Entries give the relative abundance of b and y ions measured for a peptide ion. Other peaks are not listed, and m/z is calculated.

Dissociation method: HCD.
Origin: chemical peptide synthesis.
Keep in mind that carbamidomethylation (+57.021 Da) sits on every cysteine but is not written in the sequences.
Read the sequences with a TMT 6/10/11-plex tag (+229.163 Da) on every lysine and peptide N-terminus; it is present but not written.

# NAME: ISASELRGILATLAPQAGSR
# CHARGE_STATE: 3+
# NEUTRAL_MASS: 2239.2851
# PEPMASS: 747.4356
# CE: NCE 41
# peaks
175.119 | 590 y1
262.151 | 50 y2
308.164 | 70 y6²⁺
319.172 | 140 y3
343.254 | 580 b1
390.210 | 200 y4
430.286 | 270 b2
493.795 | 270 b7²⁺
501.323 | 280 b3
518.268 | 100 y5
522.306 | 130 b8²⁺
578.848 | 120 b9²⁺
588.355 | 400 b4
615.321 | 850 y6
635.390 | 200 b10²⁺
670.909 | 300 b11²⁺
686.358 | 520 y7
705.912 | 110 y14²⁺
717.398 | 1000 b5
721.432 | 880 b12²⁺
762.454 | 820 y15²⁺
777.974 | 610 b13²⁺
799.442 | 320 y8
813.493 | 700 b14²⁺
830.482 | 260 b6
870.492 | 80 y17²⁺
900.490 | 380 y9
906.010 | 90 y18²⁺
926.049 | 110 b16²⁺
949.526 | 530 y19²⁺
971.527 | 530 y10
1033.594 | 240 b19²⁺
1043.605 | 950 b8
1084.611 | 450 y11
1197.695 | 70 y12
1254.716 | 370 y13
1441.858 | 70 b12
//

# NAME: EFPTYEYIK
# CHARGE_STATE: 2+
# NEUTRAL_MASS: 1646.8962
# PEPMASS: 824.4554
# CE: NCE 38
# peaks
359.213 | 1000 b1
376.276 | 530 y1
489.360 | 200 y2
506.281 | 450 b2
603.334 | 30 b3
652.423 | 190 y3
704.382 | 70 b4
781.466 | 90 y4
867.445 | 50 b5
944.529 | 60 y5
996.488 | 130 b6
1045.577 | 40 y6
1142.630 | 190 y7
1159.551 | 80 b7
1272.635 | 40 b8
1289.698 | 60 y8
//

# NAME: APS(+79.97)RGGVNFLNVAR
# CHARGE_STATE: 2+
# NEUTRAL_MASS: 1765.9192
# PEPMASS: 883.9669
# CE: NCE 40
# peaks
175.119 | 1000 y1
246.156 | 150 y2
301.207 | 920 b1
459.267 | 120 y4
572.352 | 100 y5
601.841 | 60 y11²⁺
719.420 | 100 y6
833.463 | 90 y7
932.531 | 50 y8
989.553 | 60 y9
1046.574 | 240 y10
//

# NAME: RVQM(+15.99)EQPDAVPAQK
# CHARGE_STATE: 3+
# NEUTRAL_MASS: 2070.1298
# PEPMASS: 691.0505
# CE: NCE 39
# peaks
252.671 | 10 y2²⁺
288.189 | 10 y3²⁺
307.203 | 10 b3²⁺
336.716 | 280 y4²⁺
376.276 | 290 y1
386.271 | 20 b1
445.242 | 70 b5²⁺
485.340 | 10 b2
504.334 | 320 y2
509.271 | 130 b6²⁺
575.371 | 290 y3
613.398 | 20 b3
615.311 | 430 b8²⁺
650.829 | 150 b9²⁺
672.424 | 1000 y4
700.364 | 20 b10²⁺
771.493 | 30 y5
842.530 | 30 y6
889.476 | 10 b5
1017.535 | 30 b6
1054.609 | 20 y8
1229.615 | 10 b8
1300.652 | 10 b9
//

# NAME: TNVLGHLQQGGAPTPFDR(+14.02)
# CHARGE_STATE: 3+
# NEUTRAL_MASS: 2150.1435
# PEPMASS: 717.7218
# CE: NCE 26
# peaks
189.135 | 200 y1
304.162 | 20 y2
331.218 | 10 b1
373.695 | 40 y6²⁺
426.250 | 680 b6²⁺
445.261 | 10 b2
482.793 | 540 b7²⁺
530.265 | 40 y10²⁺
544.329 | 40 b3
546.822 | 900 b8²⁺
548.283 | 110 y4
594.294 | 70 y11²⁺
610.851 | 670 b9²⁺
639.362 | 250 b10²⁺
650.836 | 60 y12²⁺
657.413 | 70 b4
667.873 | 270 b11²⁺
703.391 | 1000 b12²⁺
714.435 | 180 b5
719.365 | 70 y13²⁺
746.383 | 630 y6
747.876 | 50 y14²⁺
802.441 | 60 b14²⁺
804.418 | 10 y15²⁺
817.420 | 60 y7
851.494 | 170 b6
874.442 | 120 y8
910.974 | 10 y17²⁺
931.463 | 360 y9
964.578 | 70 b7
982.015 | 70 b17²⁺
1059.522 | 220 y10
1092.636 | 10 b8
1187.580 | 140 y11
1300.664 | 40 y12
//